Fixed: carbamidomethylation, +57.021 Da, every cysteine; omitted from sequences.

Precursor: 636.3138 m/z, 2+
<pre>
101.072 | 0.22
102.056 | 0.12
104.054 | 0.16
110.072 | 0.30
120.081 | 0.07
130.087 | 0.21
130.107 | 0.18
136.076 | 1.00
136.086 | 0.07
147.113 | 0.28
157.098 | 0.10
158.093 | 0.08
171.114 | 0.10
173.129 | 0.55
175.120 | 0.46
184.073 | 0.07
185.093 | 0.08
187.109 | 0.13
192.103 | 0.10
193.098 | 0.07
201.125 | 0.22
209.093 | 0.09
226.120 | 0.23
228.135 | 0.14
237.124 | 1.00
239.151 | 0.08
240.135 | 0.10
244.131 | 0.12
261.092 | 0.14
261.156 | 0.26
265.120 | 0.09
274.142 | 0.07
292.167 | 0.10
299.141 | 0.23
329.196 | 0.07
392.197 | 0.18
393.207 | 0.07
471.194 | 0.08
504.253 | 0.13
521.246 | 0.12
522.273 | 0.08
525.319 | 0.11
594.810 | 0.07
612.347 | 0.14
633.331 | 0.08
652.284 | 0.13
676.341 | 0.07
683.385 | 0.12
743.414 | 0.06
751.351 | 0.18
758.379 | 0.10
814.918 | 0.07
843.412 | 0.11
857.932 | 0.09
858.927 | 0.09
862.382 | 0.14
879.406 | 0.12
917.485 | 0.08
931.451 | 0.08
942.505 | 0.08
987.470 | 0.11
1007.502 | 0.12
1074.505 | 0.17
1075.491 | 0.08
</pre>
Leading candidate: TYKQVMEMNK
Confidence in the match: confident, 99%
Modified residues: none | Molecular formula: C54H90N14O17S2 | Calculated mass: 1270.6050 Da | Explained intensity: 49% | Bonds covered: 8 of 9 | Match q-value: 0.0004 | Order not fixed by the main ion series: T1-Y2
What each peak is: y1 147.113; y2 261.156; y3 392.197; y4 521.246; y5 652.284; y6 751.351; y7 879.406; y8 1007.502; y8 2+ 504.253; b2 265.120; b3 393.207; y1-NH3 130.087; y2-NH3 244.131; y7-NH3 862.382; a2 237.124; internal-QV 228.135; internal-ME 261.092; internal-YK 292.167; imm(Q) 101.072; imm(E) 102.056; imm(M) 104.054; imm(Y) 136.076

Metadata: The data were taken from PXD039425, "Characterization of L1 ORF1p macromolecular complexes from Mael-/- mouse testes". Sample source (organism): Mus musculus. Peptides were produced with trypsin as the protease. Which instrument and fragmentation? Q Exactive and HCD.